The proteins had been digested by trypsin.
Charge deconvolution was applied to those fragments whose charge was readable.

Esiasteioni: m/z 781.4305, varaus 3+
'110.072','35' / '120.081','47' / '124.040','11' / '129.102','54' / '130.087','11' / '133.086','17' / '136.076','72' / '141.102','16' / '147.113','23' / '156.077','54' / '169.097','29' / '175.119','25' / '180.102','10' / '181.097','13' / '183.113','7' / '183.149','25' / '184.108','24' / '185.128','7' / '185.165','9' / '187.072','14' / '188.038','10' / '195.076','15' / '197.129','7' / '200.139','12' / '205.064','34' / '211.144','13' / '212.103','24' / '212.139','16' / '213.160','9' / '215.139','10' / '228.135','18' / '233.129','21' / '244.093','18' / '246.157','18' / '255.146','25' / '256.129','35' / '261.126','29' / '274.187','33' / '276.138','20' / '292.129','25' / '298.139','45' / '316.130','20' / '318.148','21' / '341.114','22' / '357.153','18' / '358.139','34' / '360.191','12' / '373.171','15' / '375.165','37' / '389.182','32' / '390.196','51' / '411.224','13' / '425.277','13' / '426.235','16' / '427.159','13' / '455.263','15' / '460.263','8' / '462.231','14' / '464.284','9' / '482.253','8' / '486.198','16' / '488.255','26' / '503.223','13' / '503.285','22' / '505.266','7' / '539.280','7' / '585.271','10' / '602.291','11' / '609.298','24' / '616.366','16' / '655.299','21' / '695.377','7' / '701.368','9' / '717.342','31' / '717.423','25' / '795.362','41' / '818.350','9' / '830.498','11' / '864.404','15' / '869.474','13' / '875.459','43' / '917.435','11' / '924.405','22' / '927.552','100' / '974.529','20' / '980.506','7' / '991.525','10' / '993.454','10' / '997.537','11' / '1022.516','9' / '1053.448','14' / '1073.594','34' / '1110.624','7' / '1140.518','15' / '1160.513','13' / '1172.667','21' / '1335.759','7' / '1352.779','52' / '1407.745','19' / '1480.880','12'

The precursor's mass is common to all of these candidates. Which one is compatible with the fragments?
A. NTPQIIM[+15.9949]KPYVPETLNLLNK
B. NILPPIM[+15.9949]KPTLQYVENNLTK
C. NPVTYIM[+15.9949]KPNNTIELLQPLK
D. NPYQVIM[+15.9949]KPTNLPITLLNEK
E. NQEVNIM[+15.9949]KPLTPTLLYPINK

D, which is NPYQVIM[+15.9949]KPTNLPITLLNEK. The b and y ions that match come to 1 for A, 4 for B, 3 for C, 14 for D and 2 for E.

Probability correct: 99%
Assignments:
mz,ion
129.102,y1-H2O
130.087,y1-NH3
136.076,imm Y
147.113,y1
184.108,a2
195.076,b2-NH3
212.103,b2
357.153,b3-H2O
358.139,b3-NH3
373.171,y3-NH3
375.165,b3
389.182,int PYQ
390.196,y3
425.277,int LPIT
426.235,int PTNL
464.284,y8^2+
486.198,b4-NH3
488.255,int QVIM[+15.9949]
503.223,b4
503.285,y4
585.271,b5-NH3
602.291,b5
616.366,y5
717.423,y6
830.498,y7
927.552,y8
1335.759,y12-NH3
1352.779,y12
1480.880,y13